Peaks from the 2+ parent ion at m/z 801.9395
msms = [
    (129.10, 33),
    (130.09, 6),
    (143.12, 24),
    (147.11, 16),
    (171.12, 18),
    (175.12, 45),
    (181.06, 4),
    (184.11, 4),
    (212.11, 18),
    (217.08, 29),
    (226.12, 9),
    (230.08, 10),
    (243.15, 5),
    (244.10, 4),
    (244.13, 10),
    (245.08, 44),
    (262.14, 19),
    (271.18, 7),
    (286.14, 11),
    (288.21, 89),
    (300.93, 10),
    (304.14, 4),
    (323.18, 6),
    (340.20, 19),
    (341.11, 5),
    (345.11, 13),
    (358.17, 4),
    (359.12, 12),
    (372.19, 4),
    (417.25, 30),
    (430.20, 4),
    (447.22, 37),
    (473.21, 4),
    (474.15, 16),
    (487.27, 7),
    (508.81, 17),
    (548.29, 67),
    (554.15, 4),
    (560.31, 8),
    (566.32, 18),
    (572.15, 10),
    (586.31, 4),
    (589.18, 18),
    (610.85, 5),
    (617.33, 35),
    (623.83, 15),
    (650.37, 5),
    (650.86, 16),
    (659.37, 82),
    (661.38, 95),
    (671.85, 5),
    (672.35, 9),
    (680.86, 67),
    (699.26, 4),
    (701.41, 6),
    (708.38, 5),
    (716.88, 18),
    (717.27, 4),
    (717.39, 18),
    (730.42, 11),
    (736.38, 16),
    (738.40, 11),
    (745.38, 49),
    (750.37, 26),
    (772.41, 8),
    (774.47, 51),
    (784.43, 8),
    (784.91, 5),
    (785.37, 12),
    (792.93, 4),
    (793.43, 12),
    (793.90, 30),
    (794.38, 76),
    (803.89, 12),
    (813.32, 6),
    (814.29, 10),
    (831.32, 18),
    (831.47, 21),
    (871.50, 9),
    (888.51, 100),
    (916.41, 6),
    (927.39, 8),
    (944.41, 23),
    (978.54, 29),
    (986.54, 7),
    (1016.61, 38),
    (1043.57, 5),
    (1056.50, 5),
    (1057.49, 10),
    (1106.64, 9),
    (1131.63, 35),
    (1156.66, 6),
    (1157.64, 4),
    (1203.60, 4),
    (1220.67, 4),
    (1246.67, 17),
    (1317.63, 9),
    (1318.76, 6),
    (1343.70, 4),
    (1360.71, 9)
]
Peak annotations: {"y(1) +K": 147.11, "y(2) +D": 262.14, "y(4) +GQ": 447.22, "y(5) +I": 560.31, "y(6) +G": 617.33, "y(7) +I": 730.42, "y(8) +T": 831.47, "y(9) +F": 978.54, "y(10) +K": 1106.64, "y(11) +N": 1220.67, "y(11)++": 610.85, "y(12)++ +P": 659.37, "y(13)++ +D": 716.88, "b(2) +GI": 171.12, "b(3) +D": 286.14, "b(7)": 772.41, "b(9) +TI": 986.54, "b(10) +G": 1043.57, "b(11) +I": 1156.66, "y(1)-H2O": 129.10, "y(1)-NH3": 130.09, "y(2)-H2O": 244.13, "y(3)-H2O": 372.19, "y(4)-NH3": 430.20, "y(12)-NH3++": 650.86, "a(2)": 143.12, "p-H2O++": 792.93, "p-NH3++": 793.43, "internal PNK": 340.20, "internal PNKF": 487.27, "internal PNKFTI": 701.41}
Match: GIDPNKFTIGIGQDK, confident, 99%
Elemental formula: C71H115N19O23 | Monoisotopic mass: 1601.8413 Da | Precursor mass error: +14.4 ppm | Share of listed intensity explained: 27% | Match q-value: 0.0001 | Species: Carnobacterium maltaromaticum
Apparently also in the isolation window: DENDDKNIIMEIR/2 at m/z 802.89, with y(1) 175.12, b(2) 245.08, y(2) 288.21, b(3) 359.12, y(3) 417.25, b(4) 474.15, y(4) 548.29, b(5) 589.18, y(5) 661.38, b(6) 717.27, y(6) 774.47, b(7) 831.32, y(7) 888.51, b(8) 944.41, y(8) 1016.61, y(9) 1131.63, y(10) 1246.67, y(11) 1360.71

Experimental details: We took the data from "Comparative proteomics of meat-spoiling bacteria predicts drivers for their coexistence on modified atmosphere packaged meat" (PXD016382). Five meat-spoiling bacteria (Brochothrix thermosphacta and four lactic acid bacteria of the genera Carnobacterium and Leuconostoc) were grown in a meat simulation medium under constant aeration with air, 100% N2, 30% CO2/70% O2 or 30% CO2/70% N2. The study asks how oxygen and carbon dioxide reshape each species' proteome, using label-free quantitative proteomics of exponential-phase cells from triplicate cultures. Experimental condition: material: bacterial cells; medium: meat simulation medium; time: exponential growth phase. Proteolysis: trypsin. Mass spectrometer: Q Exactive HF-X. Fragmentation method: HCD.